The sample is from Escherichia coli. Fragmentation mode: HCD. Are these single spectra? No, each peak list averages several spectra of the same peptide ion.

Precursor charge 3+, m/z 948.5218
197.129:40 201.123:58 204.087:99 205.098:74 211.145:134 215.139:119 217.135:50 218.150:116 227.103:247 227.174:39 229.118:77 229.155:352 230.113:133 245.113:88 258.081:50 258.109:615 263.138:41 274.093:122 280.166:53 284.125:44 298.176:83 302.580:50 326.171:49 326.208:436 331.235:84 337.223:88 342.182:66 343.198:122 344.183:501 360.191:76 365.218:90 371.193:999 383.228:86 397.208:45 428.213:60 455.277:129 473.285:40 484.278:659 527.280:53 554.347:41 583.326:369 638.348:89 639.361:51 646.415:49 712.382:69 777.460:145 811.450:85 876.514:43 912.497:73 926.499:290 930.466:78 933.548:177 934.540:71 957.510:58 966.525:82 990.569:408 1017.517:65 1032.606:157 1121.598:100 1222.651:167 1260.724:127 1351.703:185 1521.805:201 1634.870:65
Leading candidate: [Carbamyl]-DVLLLDVTPLSLGIETMGGVMTTLIAK
Probability correct: 0.99
Other possibilities: n/a
PTMs: carbamylation on the N-terminus | Monoisotopic mass: 2842.5436 Da | Order not shown by the fragments: D1-V2, L5-D6, P9-S11, G13-I14, T22-L24, A26-K27
Interpreted peaks: 218.150 -> y2; 331.235 -> y3; 646.415 -> y6; 777.460 -> y7; 876.514 -> y8; 933.548 -> y9; 990.569 -> y10; 1121.598 -> y11; 1222.651 -> y12; 1351.703 -> y13; 1521.805 -> y15; 1634.870 -> y16; 966.525 -> y19^2; 258.109 -> b2; 371.193 -> b3; 484.278 -> b4; 712.382 -> b6; 811.450 -> b7; 912.497 -> b8; 201.123 -> y2-17; 957.510 -> y19-18^2; 230.113 -> a2; 343.198 -> a3; 197.129 -> internal-TL-18; 211.145 -> internal-PL; 215.139 -> internal-TL; 227.174 -> internal-LL; 229.118 -> internal-LD; 280.166 -> internal-VTP-18; 298.176 -> internal-VTP; 326.171 -> internal-IET-18; 344.183 -> internal-IET; 934.540 -> y9 isotope